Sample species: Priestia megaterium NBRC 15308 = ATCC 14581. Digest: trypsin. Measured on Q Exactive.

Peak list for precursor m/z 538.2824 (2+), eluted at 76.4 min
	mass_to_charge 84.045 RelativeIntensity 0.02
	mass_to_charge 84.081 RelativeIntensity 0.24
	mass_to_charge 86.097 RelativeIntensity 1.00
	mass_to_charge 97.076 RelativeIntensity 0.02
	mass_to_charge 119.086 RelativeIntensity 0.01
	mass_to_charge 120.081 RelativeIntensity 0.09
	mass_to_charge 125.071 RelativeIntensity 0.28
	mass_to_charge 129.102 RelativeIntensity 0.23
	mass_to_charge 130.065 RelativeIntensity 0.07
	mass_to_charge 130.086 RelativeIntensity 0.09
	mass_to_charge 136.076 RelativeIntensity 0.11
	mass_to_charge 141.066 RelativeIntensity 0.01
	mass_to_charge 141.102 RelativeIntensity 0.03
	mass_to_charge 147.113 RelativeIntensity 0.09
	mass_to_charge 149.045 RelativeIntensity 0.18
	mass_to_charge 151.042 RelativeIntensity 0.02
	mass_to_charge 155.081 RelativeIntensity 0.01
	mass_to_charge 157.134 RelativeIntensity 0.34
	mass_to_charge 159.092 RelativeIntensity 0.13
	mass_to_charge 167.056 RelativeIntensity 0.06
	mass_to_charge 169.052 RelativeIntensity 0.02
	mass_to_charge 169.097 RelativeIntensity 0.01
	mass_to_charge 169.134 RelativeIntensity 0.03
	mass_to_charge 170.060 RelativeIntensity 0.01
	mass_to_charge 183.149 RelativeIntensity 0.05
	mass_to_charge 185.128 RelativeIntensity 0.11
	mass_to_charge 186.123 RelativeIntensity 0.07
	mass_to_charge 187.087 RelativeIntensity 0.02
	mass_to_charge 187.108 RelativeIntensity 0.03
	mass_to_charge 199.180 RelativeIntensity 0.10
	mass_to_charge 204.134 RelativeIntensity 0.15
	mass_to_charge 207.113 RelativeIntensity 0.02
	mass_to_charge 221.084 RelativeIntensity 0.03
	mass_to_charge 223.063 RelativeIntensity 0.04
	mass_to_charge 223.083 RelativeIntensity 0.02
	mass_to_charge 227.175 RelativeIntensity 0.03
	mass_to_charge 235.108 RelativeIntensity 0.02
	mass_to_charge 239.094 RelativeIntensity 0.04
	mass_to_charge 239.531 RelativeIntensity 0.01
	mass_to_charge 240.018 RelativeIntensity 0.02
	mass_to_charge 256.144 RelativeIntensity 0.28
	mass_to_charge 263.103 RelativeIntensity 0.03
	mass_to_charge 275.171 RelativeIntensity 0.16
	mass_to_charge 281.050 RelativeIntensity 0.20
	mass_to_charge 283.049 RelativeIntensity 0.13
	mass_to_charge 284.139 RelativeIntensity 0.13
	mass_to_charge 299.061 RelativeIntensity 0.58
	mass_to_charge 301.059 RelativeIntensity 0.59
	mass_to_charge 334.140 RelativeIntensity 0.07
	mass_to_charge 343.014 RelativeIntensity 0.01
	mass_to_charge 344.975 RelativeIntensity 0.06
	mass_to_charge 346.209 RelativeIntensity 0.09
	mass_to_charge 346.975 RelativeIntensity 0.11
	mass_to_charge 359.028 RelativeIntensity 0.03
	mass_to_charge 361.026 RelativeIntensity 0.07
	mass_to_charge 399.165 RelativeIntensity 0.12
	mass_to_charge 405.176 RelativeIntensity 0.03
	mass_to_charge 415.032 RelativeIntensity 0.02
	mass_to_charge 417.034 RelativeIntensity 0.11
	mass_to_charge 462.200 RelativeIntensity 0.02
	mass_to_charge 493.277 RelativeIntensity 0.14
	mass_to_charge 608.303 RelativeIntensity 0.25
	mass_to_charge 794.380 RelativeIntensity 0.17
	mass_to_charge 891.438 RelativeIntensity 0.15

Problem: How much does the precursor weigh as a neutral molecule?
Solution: M = (m/z − 1.00728) × 2 = 1074.550 Da.

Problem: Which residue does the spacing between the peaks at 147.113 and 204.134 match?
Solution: Gap 57.021: glycine (G), residue mass 57.021.

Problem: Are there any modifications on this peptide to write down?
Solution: Modifications to report: none.

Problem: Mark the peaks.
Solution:
ion	m/z
immonium K-NH3	84.081
immonium L/I	86.097
immonium F	120.081
y1-H2O+	129.102
y1-NH3+	130.086
AP-CO internal	141.102
y1+	147.113
a2+	157.134
immonium W	159.092
AP internal	169.097
b2+	185.128
y2-H2O+	186.123
y2-NH3+	187.108
y2+	204.134
DF-CO internal	235.108
PW-CO internal	256.144
DF internal	263.103
y3+	275.171
PW internal	284.139
DFA internal	334.140
y4+	346.209
PWD internal	399.165
DFAA internal	405.176
y5+	493.277
y6+	608.303
y7+	794.380
y8+	891.438

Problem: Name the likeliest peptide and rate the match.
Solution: LAPWDFAAGK 0.99

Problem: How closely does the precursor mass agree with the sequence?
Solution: The error is +0.4 ppm relative to the theoretical m/z of 538.2822.